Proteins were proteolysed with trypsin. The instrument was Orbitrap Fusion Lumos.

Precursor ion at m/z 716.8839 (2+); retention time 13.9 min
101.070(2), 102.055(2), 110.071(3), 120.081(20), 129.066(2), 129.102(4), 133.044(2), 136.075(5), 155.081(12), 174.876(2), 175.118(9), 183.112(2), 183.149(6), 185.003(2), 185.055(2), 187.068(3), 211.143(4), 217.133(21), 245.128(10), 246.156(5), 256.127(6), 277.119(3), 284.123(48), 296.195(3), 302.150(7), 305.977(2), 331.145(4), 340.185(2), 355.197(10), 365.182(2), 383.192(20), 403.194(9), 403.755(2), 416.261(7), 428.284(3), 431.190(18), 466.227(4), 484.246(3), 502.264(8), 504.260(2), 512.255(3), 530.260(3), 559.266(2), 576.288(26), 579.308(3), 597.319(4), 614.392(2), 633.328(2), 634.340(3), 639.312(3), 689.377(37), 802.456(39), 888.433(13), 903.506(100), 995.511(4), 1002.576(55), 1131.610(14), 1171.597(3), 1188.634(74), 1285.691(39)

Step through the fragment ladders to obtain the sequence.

Precursor at m/z 716.8839 and 2+, hence neutral mass 1431.753 Da.

y series (read from the C-terminus; start 19.018, water plus a proton):
y1 175.118: +156.100 = R
y2 246.156: +71.038 = A
y4 416.261: +170.105 = a gap that fits A + V, or G + L/I (order open)
y5 576.288: +160.027 = C(+57.02)
y6 689.377: +113.089 = L/I
y7 802.456: +113.079 = L/I
y8 903.506: +101.050 = T
y9 1002.576: +99.070 = V
y10 1131.610: +129.034 = E
y11 1188.634: +57.024 = G
y12 1285.691: +97.057 = P
Taking the last y ion from MH+ leaves 147.07 = F

The b ladder begins at 1.007 (a proton) and is read from the N-terminus:
b2 245.128: +244.121 = a gap that fits F + P, or L/I + M (order open)
b3 302.150: +57.022 = G
b4 431.190: +129.040 = E
b5 530.260: +99.070 = V

Sequence with mass gaps: FPGEVTLLC[Carbamidomethyl][gap 170.105]AR. L stands for leucine or isoleucine, which have the same mass.

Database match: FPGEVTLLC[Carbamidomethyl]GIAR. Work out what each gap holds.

- GI: calculated 170.106, observed 170.105
Peptide mass: 1431.754 Da (calculated).

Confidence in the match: 99%
Labelled peaks:
y1 175.12
y2 246.16
y4 416.26
y5 576.29
y6 689.38
y7 802.46
y8 903.51
y9 1002.58
y10 1131.61
y11 1188.63
y12 1285.69
b2 245.13
b3 302.15
b4 431.19
b5 530.26
y5-NH3 559.27
y11-NH3 1171.60
y12-H2O^2 634.34
b5-H2O 512.26
a2 217.13
a4 403.19
a5 502.26
internal-PG 155.08
internal-PGE 284.12
internal-LC[Carbamidomethyl]G 331.15
internal-PGEV 383.19
internal-PGEVTL 597.32
Imm-E 102.06
Imm-F 120.08
Imm-C(cam) 133.04